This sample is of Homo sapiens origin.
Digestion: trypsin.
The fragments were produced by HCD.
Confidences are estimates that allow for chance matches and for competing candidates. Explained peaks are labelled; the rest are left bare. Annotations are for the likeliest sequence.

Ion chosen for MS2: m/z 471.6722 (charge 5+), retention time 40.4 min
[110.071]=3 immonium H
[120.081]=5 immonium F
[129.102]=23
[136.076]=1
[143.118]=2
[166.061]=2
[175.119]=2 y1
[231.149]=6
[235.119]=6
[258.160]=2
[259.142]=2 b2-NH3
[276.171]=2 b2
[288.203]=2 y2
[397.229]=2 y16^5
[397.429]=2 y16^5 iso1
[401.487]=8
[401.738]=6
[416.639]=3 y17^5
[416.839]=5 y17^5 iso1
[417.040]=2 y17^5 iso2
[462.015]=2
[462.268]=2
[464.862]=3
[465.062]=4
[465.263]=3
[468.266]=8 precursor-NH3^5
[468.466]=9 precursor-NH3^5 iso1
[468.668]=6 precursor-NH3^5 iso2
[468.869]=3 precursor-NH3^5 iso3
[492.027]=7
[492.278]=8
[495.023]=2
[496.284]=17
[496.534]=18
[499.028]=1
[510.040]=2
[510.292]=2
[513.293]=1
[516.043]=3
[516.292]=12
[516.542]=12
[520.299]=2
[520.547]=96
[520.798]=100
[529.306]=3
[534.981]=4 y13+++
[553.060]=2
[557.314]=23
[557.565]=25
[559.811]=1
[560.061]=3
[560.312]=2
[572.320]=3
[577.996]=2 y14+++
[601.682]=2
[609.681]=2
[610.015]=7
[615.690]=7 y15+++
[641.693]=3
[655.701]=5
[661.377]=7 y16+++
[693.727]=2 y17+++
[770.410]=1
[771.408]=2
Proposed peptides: {"KFPHLEFRSIRGNLNTRLR": 0.90}
Formula: C105H172N36O26 | Monoisotopic mass: 2353.3243 Da | Precursor error: +0.1 ppm | Share of listed intensity explained: 15% | Protein: Porphobilinogen deaminase (HMBS, P08397) | Protein positions: 157-175 | Order not shown by the fragments: K1-F2, F7-R17